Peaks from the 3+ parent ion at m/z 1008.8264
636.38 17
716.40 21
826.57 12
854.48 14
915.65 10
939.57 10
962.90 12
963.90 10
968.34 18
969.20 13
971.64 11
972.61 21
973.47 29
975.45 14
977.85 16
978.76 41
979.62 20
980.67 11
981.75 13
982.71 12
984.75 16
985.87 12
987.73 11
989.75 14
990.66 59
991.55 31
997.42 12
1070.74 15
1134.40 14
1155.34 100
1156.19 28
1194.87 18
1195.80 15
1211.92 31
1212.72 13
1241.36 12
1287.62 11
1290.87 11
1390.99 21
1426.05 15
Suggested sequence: DAMWVLPAWESSPQLAQAEAEAVVQAAR, probability 0.60 / another sequence or form, probability 0.40
Peaks accounted for: 1155.34 y22^2+ | 1211.92 y23^2+ | 716.40 b6 | 977.85 y19^2+ | 1426.05 b27^2+ | 1241.36 b23^2+ | 826.57 y16^2+ | 1290.87 b24^2+

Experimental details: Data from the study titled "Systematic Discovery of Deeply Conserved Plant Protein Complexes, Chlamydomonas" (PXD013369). Taxonomy: Chlamydomonas reinhardtii. Sample conditions: run type: fraction series; strain: UTEX 2337 (cell wall-less); material: whole cells; extract: nuclear extract (CelLytic PN kit); method: size exclusion fractionation (BioSep-SEC-s4000), Orbitrap Fusion; fraction: 34. Proteins were proteolysed with trypsin. Expect fragment mass errors of up to 0.5 m/z.